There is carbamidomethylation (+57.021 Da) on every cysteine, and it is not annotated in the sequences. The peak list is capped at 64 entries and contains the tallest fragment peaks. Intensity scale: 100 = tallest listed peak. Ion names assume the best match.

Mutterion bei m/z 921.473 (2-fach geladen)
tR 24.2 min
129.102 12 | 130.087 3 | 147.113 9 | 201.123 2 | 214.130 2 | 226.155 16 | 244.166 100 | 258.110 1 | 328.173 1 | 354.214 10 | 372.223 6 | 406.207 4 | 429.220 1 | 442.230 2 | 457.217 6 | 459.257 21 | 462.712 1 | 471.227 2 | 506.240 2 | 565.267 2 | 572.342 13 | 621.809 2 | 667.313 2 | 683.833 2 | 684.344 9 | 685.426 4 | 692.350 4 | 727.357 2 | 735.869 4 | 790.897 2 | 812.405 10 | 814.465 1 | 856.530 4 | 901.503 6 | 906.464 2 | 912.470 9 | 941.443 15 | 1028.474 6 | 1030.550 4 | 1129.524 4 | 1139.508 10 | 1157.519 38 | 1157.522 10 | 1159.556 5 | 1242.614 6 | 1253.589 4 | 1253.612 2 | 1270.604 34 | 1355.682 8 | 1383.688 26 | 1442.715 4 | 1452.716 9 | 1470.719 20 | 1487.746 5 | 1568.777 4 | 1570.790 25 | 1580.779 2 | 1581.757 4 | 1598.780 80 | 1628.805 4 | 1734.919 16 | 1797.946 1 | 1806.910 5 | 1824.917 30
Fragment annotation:
147.113 y1 +K
244.166 y2 +P
372.223 y3 +Q
459.257 y4 +S
572.342 y5 +L
685.426 y6 +I
814.465 y7 +E
901.503 y8 +S
1030.550 y9 +E
1628.805 y14
214.130 b2 +GR
328.173 b3 +N
457.217 b4 +E
684.344 b6 +NL
812.405 b7 +Q
941.443 b8 +E
471.227 b8²⁺
1028.474 b9 +S
1157.519 b10 +E
1270.604 b11 +I
1383.688 b12 +L
692.350 b12²⁺
1470.719 b13 +S
735.869 b13²⁺
1598.780 b14 +Q
129.102 y1-H2O
130.087 y1-NH3
226.155 y2-H2O
354.214 y3-H2O
442.230 y4-NH3
667.313 b6-NH3
462.712 b8-NH3²⁺
1139.508 b10-H2O
1253.589 b11-NH3
683.833 b12-NH3²⁺
1452.716 b13-H2O
727.357 b13-NH3²⁺
1580.779 b14-H2O
1581.757 b14-NH3
790.897 b14-H2O²⁺
429.220 a4
1129.524 a10
1242.614 a11
1570.790 a14
912.470 precursor-H2O²⁺
201.123 int. LS
258.110 int. QE
Candidate peptides:
#1 GRNENLQESEILSQPK, almost certain, 99%
Chemical formula: C76H128N24O29
Intensity explained: 84%
Backbone bonds with an ion: 13 of 15
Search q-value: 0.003
Stretches of unproven order: G1-R2, N5-L6

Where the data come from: Source species: Homo sapiens. The protease here was trypsin. Fragmentation by HCD; spectra measured on Q Exactive.